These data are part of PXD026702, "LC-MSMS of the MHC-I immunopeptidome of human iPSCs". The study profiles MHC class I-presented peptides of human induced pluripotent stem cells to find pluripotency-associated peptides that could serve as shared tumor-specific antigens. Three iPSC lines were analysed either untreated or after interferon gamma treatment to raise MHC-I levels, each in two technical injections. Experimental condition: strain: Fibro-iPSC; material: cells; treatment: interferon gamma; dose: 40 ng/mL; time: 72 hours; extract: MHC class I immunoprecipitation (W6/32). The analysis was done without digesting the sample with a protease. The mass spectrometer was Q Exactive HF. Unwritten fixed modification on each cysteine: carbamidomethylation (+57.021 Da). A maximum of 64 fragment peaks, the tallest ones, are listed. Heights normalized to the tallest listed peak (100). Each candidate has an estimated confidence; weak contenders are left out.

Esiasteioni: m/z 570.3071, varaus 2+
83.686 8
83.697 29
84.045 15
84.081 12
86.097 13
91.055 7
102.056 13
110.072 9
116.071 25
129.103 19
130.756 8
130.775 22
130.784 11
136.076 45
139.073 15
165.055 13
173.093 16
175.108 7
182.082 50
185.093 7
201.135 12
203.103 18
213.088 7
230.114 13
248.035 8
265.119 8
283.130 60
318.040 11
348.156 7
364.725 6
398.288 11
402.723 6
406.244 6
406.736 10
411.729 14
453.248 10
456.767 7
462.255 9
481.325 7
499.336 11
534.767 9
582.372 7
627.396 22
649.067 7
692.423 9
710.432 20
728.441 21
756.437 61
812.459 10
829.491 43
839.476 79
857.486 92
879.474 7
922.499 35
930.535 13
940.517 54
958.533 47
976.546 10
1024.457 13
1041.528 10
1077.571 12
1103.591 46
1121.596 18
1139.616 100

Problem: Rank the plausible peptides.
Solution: RKLTQETTY
Conf.: confident, 99%

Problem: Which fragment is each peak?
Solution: {"857.486": "b7", "839.476": "b7-H2O", "756.437": "b6", "283.130": "y2", "940.517": "b8-H2O", "182.082": "y1", "958.533": "b8", "136.076": "Imm-Y", "829.491": "a7", "627.396": "b5", "728.441": "a6", "203.103": "int(TT)", "84.045": "Imm-E-H2O", "230.114": "int(TQ)", "930.535": "a8", "102.056": "Imm-E", "86.097": "Imm-L/I", "84.081": "Imm-K-NH3", "398.288": "b3", "499.336": "b4", "265.119": "y2-H2O", "175.108": "int(TT-CO)", "185.093": "int(TT-H2O)", "481.325": "b4-H2O"}